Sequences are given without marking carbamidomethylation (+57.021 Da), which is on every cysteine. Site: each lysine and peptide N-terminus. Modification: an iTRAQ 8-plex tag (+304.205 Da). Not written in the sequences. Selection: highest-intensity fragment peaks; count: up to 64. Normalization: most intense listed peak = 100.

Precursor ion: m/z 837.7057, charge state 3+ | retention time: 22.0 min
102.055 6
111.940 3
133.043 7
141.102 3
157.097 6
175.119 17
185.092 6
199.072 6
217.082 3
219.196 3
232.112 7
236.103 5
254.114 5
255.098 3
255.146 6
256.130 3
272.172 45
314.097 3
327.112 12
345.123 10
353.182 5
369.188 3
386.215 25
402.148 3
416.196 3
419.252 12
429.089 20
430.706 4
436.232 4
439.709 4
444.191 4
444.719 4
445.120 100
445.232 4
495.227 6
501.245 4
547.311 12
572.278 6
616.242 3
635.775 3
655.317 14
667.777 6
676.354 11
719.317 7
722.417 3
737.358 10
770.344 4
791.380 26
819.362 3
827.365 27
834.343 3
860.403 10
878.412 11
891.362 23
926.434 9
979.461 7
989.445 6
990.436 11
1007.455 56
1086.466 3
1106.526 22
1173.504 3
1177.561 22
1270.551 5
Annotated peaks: 102.06 [immonium E] | 133.04 [immonium C(cam)] | 157.10 [internal VG] | 175.12 [y1] | 185.09 [internal PS] | 199.07 [internal SE-H2O] | 217.08 [internal SE] | 255.15 [y2-NH3] | 256.13 [internal APS] | 272.17 [y2] | 327.11 [internal PSC-H2O] | 345.12 [internal PSC] | 369.19 [y3-NH3] | 386.22 [y3] | 419.25 [b1] | 444.19 [internal PSCV] | 501.25 [y4] | 547.31 [b2] | 572.28 [y5] | 616.24 [internal PSCVGD] | 635.78 [y12-CH4SO++] | 655.32 [y6-CH4SO] | 667.78 [y12++] | 676.35 [b3] | 719.32 [y6] | 770.34 [y7-CH4SO] | 791.38 [b4] | 827.37 [y8-CH4SO] | 834.34 [y7] | 860.40 [b5-H2O] | 878.41 [b5] | 891.36 [y8] | 926.43 [y9-CH4SO] | 979.46 [a6] | 989.45 [b6-H2O] | 990.44 [y9] | 1007.46 [b6] | 1086.47 [y10-CH4SO] | 1106.53 [b7] | 1173.50 [y11-CH4SO] | 1177.56 [b8] | 1270.55 [y12-CH4SO]
Candidate sequences: {"NQEDSEVAPSCVGDM(ox)ADNPR": "confident, 99%"}
Mods: oxidation on M15 | Chemical formula: C92[13C]7H159N30[15N]O41S2 | Precursor error: -0.1 ppm | Bond coverage: 17 of 19 | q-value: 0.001 | Precursor neutral mass: 2510.095 Da

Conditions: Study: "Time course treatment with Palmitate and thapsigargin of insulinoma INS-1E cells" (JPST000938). The biological material was derived from Rattus rattus. Recorded for this sample: material: INS-1E insulinoma cells; strain: INS-1E. The digesting enzyme was trypsin. The instrument was LTQ Orbitrap Velos, and the fragmentation method was HCD.